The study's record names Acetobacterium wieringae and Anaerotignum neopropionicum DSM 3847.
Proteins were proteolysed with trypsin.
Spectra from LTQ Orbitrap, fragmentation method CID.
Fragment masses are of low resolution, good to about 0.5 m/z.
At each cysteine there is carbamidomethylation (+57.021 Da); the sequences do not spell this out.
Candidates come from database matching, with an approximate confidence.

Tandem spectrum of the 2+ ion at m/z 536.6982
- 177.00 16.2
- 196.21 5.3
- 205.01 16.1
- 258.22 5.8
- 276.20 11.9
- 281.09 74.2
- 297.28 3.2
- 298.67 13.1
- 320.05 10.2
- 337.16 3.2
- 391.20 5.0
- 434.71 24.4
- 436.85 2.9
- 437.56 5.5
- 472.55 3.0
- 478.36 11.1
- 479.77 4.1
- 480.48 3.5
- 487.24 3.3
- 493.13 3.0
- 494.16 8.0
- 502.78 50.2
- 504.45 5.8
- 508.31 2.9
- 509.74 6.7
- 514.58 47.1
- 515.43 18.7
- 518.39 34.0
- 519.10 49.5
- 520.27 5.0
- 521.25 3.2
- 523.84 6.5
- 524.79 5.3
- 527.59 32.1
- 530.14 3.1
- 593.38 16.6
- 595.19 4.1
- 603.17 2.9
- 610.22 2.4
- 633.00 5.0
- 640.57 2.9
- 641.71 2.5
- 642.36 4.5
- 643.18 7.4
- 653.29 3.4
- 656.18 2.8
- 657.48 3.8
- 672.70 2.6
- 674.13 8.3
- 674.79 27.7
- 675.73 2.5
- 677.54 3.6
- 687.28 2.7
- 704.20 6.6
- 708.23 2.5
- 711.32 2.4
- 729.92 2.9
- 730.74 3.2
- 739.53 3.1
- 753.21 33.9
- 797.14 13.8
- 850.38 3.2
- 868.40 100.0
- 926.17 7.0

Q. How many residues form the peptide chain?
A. Number of residues: 9.

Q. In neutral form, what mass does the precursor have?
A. Applying (m/z − 1.00728) × 2 yields 1071.382 Da.

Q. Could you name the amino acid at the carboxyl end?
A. It is lysine (K).

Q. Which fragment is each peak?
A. 177.00: a2, 205.01: b2, 276.20: y2, 320.05: b3, 391.20: y3, 434.71: y7^2, 478.36: y4, 527.59: precursor-H2O^2, 593.38: y5, 595.19: b5, 753.21: y6, 797.14: b7, 868.40: y7, 926.17: b8

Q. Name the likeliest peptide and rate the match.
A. GFDCDSDEK, probability 99%

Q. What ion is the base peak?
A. m/z 868.40 is due to y7, that is, the last 7 residues (DCDSDEK), charge 1+.